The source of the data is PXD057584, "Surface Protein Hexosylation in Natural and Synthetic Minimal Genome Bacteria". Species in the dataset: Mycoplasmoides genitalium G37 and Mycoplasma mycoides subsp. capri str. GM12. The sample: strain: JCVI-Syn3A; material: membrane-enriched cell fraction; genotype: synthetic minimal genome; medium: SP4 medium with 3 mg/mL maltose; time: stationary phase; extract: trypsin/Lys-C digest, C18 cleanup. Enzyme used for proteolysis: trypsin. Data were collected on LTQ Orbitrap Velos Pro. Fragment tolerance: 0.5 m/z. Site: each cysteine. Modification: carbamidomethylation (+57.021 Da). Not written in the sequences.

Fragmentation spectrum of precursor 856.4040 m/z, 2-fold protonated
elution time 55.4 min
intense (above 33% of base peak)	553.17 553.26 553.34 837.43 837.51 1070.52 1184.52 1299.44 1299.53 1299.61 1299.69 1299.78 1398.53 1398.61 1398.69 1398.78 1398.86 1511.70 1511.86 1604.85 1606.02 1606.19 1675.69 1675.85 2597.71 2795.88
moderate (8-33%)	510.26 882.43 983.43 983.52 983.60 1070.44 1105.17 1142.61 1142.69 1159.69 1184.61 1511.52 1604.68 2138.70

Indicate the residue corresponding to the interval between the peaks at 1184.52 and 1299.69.
The peaks are 115.17 apart, matching aspartate (D) with residue mass 115.03.

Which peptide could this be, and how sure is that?
1) SLIVDNSTDDVDYQK (99%)

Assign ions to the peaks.
m/z 510.26: b5-H2O
m/z 553.26: y4
m/z 882.43: y7
m/z 983.52: y8
m/z 1070.52: y9
m/z 1142.61: b11-NH3
m/z 1159.69: b11
m/z 1184.52: y10
m/z 1299.69: y11
m/z 1398.69: y12
m/z 1511.70: y13